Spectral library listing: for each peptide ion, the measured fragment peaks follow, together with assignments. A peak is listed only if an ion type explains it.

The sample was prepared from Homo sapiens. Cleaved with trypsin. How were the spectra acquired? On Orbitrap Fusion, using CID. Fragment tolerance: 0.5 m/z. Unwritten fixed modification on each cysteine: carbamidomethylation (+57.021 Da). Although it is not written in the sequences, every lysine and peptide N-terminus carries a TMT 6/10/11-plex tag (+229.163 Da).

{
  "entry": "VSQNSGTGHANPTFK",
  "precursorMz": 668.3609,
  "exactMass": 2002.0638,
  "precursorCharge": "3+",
  "mzs": [961.54, 960.58, 907.49, 906.59, 903.55, 836.52, 835.50, 732.35, 722.46, 721.50, 703.47, 690.39, 642.03, 633.28, 624.45, 584.99, 549.26, 523.35, 376.28],
  "intensities": [7.5, 12.8, 5.8, 18.0, 4.6, 12.3, 32.3, 10.2, 23.5, 62.0, 5.8, 5.2, 100.0, 16.1, 7.4, 50.7, 28.2, 7.4, 4.7],
  "assignment": ["b8 13C", "b8", "y6 13C", "y6", "b7", "y5 13C", "y5", "b13-H2O 2+ or b13-NH3 2+", "y4 13C", "y4", "y4-H2O", "b12 2+", "b11 2+", "b11-H2O 2+ or b11-NH3 2+", "y3", "b10 2+", "b9 2+", "y2", "y1"]
}
Certainty: 99%